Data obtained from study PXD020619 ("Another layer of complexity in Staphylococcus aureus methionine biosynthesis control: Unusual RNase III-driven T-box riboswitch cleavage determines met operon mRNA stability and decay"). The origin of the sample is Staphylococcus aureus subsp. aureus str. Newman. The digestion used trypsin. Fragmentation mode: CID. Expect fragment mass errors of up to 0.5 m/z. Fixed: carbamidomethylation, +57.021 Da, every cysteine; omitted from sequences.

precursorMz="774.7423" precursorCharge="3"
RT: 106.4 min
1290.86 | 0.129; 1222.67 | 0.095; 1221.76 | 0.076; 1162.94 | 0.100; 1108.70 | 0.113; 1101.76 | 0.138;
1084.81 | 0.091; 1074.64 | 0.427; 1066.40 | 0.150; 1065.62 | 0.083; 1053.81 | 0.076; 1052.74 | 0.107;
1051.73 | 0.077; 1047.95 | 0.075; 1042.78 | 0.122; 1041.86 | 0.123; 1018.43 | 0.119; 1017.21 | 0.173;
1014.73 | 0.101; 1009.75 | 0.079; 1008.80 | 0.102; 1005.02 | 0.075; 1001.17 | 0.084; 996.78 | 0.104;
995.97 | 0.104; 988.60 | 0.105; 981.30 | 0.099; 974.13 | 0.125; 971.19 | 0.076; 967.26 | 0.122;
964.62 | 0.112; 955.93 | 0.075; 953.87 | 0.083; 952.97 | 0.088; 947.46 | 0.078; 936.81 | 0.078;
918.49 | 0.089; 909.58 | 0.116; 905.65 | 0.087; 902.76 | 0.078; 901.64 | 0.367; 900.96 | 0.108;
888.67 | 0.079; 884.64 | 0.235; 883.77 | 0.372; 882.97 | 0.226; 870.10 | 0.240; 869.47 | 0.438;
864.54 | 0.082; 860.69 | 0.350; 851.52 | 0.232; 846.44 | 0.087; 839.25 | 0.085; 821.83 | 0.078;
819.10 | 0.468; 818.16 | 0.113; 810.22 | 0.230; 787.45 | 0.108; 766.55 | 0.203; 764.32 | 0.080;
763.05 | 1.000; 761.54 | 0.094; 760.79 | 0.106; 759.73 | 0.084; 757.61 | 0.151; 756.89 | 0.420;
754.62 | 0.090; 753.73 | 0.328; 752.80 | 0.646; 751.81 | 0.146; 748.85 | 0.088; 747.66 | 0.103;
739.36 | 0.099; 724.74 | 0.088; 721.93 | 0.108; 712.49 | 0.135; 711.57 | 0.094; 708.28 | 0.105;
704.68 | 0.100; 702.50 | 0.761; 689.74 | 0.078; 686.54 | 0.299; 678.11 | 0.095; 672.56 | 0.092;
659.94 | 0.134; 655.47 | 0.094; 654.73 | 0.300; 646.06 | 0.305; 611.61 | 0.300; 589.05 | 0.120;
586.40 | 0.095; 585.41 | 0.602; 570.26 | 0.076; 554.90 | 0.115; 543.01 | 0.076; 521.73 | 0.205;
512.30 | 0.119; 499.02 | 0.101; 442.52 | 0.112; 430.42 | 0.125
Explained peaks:
585.41	y5
686.54	y6
787.45	y7
901.64	y8
1014.73	y9
1101.76	y10
512.30	b4
851.52	b7
1051.73	b9
1108.70	b10
554.90	b10²⁺
1221.76	b11
611.61	b11²⁺
711.57	b13²⁺
819.10	b15²⁺
869.47	b16²⁺
1074.64	b20²⁺
646.06	b12-H2O²⁺
702.50	b13-H2O²⁺
860.69	b16-H2O²⁺
586.40	y5 iso1
902.76	y8 iso1
Peptide call: HFNIPIEAEGLSINTTPEAIR
Est. probability: 0.99
Mods: none | Elemental formula: C103H164N28O33 | Share of listed intensity explained: 34% | Bond coverage: 11 of 20 | Protein match: 3-phosphoshikimate 1-carboxyvinyltransferase (aroA, A6QH15) | Residues: 203-223